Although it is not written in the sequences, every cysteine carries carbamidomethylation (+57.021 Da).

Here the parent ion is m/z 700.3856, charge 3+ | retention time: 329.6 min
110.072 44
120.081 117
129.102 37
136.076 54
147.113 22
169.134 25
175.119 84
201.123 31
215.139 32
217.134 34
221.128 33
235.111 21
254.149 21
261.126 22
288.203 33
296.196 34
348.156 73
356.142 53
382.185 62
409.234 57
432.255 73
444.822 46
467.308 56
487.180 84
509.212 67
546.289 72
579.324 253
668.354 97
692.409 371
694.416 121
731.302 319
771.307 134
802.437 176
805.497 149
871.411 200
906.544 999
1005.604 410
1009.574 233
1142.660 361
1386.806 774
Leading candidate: LLPEMEPFHVTLLFGSLR
P(correct): 0.99
Elemental formula: C99H155N23O25S
Monoisotopic mass: 2098.1285 Da
Mass error: +3.1 ppm
From protein: Putative Pb-reticulocyte-binding protein (BN1205_060210, A0A125YNU0)
Organism: Toxoplasma gondii
Observed mass: 2098.135 Da
Labelled peaks:
110.072 44 imm(H)
120.081 117 imm(F)
129.102 37 n/a
136.076 54 n/a
147.113 22 n/a
169.134 25 n/a
175.119 84 y(1)
201.123 31 int(VT)
215.139 32 int(TL)
217.134 34 n/a
221.128 33 n/a
235.111 21 n/a
254.149 21 n/a
261.126 22 n/a
288.203 33 y(2)
296.196 34 n/a
348.156 73 n/a
356.142 53 n/a
382.185 62 int(PFH)
409.234 57 n/a
432.255 73 y(4)
444.822 46 n/a
467.308 56 n/a
487.180 84 n/a
509.212 67 n/a
546.289 72 n/a
579.324 253 y(5)
668.354 97 n/a
692.409 371 y(6)
694.416 121 n/a
731.302 319 int(PEMEPF)
771.307 134 n/a
802.437 176 n/a
805.497 149 y(7)
871.411 200 n/a
906.544 999 y(8)
1005.604 410 y(9)
1009.574 233 n/a
1142.660 361 y(10)
1386.806 774 y(12)

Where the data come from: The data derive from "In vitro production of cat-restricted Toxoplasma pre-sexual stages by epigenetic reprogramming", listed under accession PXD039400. Species in the dataset: Homo sapiens and Toxoplasma gondii RH. The sample: strain: RH AP2XII-1 mAID / AP2XI-2 mAID; material: infected human foreskin fibroblast cells; genotype: AP2XII-1 and AP2XI-2 conditional double knockdown (auxin-inducible degron); treatment: indole-3-acetic acid (AP2 depletion); time: 48 h; medium: DMEM with 10% fetal bovine serum. Enzymatic digestion was performed using trypsin. Spectra from Q Exactive HF.